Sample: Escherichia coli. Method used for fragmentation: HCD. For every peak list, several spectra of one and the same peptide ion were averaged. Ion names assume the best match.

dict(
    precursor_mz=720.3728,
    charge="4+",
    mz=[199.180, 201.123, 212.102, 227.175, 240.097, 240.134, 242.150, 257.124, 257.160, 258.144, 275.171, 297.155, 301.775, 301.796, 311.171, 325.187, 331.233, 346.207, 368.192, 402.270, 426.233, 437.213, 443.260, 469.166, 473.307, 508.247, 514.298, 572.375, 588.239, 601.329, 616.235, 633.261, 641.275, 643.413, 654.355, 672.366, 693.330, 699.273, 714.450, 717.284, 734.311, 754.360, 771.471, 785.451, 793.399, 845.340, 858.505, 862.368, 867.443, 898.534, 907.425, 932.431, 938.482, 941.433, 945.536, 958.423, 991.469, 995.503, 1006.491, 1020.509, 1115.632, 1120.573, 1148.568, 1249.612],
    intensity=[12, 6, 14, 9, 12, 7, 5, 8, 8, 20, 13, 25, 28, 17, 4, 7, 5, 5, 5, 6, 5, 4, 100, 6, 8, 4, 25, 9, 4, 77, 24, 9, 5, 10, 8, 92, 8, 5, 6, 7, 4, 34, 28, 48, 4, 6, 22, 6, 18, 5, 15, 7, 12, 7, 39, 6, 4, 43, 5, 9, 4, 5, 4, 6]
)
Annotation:
m/z 275.171: y2 +QK
m/z 346.207: y3 +A
m/z 443.260: y4 +P
m/z 514.298: y5 +A
m/z 601.329: y6 +S
m/z 672.366: y7 +A
m/z 785.451: y8 +L
m/z 898.534: y9 +L
m/z 257.124: b2 +QQ
m/z 633.261: b5 +DNF
m/z 734.311: b6 +T
m/z 862.368: b7 +Q
m/z 941.433: b16++
m/z 257.160: y2-H2O
m/z 258.144: y2-NH3
m/z 426.233: y4-NH3
m/z 654.355: y7-H2O
m/z 240.097: b2-NH3
m/z 469.166: b4-NH3
m/z 616.235: b5-NH3
m/z 717.284: b6-NH3
m/z 845.340: b7-NH3
m/z 958.423: b8-NH3
m/z 932.431: b16-H2O++
m/z 199.180: internal LL-CO
m/z 227.175: internal LL
m/z 240.134: internal APA
m/z 242.150: internal QL
m/z 297.155: internal PAQ
m/z 368.192: internal APAQ
m/z 437.213: internal HAVE
Ranking:
#1 QQDNFTQLDVQQHAVEVLLASAPAQK (prob. 0.99)
PTMs: none
Molecular formula: C125H200N36O42
Calculated mass: 2877.4621 Da
Share of listed intensity explained: 59%
Bonds covered: 13 of 25
Protein match: Ferric citrate uptake sigma factor regulator FecR (fecR, P23485)
Location: 188-213
Species: Escherichia coli